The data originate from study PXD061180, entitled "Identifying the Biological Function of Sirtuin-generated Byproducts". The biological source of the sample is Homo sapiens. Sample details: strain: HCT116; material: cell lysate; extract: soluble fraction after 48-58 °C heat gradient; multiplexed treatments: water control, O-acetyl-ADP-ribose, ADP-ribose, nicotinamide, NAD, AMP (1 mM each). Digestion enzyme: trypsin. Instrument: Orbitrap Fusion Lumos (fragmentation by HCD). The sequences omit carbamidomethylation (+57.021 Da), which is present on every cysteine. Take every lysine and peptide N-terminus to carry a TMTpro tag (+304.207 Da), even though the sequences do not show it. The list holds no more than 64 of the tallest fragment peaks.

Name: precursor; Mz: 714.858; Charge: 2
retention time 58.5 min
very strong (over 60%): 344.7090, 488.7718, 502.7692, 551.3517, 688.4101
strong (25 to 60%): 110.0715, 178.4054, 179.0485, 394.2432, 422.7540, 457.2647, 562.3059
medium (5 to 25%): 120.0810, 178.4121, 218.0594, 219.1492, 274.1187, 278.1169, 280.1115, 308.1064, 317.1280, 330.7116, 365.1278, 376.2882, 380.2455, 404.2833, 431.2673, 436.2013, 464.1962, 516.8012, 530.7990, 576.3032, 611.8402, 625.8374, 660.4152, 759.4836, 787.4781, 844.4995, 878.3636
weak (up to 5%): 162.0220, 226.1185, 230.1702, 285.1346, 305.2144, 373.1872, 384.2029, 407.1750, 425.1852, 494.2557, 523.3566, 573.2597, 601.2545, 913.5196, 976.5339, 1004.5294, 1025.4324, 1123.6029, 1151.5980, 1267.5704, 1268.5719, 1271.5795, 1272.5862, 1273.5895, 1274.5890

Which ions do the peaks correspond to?
110.0715 [Imm-H], 120.0810 [Imm-F], 179.0485 [y1], 218.0594 [int(GC)], 278.1169 [y2], 280.1115 [int(CF-CO)], 285.1346 [int(FH)], 305.2144 [whole tag], 308.1064 [int(CF)], 317.1280 [int(VGC)], 365.1278 [int(GCF)], 376.2882 [a1], 384.2029 [int(FHV)], 394.2432 [b4^2], 404.2833 [b1], 407.1750 [y3-H2O], 422.7540 [b5^2], 425.1852 [y3], 464.1962 [int(VGCF)], 502.7692 [b6^2], 523.3566 [a2], 551.3517 [b2], 576.3032 [b7^2], 625.8374 [b8^2], 660.4152 [a3], 688.4101 [b3], 759.4836 [a4], 787.4781 [b4], 844.4995 [b5], 878.3636 [y7], 976.5339 [a6], 1004.5294 [b6], 1025.4324 [y8], 1123.6029 [a7], 1151.5980 [b7]

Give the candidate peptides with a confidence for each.
* VFHVGCFVC, 0.99

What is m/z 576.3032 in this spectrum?
The m/z 576.3032 peak is b7^2, meaning the first 7 residues (VFHVGCF), charge 2+.

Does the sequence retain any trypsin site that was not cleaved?
No, none.